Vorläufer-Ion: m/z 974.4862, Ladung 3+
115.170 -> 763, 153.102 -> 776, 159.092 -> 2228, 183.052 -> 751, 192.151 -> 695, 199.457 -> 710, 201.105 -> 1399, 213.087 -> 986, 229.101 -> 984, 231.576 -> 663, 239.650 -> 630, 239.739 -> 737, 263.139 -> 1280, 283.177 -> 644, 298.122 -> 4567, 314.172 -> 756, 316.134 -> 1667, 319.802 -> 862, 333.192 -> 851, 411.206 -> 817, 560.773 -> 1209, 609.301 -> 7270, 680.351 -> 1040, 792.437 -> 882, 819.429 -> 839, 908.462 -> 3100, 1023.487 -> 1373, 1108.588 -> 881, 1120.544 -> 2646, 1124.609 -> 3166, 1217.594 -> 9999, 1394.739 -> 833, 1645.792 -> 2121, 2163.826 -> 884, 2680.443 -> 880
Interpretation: GTEAVGSTFLEAIPMSLPPDVEFNRPF [very likely]
Bonds covered: 7 of 26; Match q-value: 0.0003; From protein: Alpha-1-antiproteinase (SERPINA1, P34955); Residues: 366-392; Neutral mass: 2920.437 Da; Cleavage: one end was not made by the enzyme
Peak assignments: 263.14 -> y2 | 680.35 -> y5 | 908.46 -> y7 | 1023.49 -> y8 | 1120.54 -> y9 | 560.77 -> y9²⁺ | 1217.59 -> y10 | 609.30 -> y10²⁺ | 1645.79 -> y14 | 201.11 -> int PM-CO | 213.09 -> int PD | 229.10 -> int PM | 298.12 -> int PMS-H2O | 314.17 -> int LEA | 316.13 -> int PMS

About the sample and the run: organism=Homo sapiens. Cleaved with trypsin. Spectra from Q Exactive.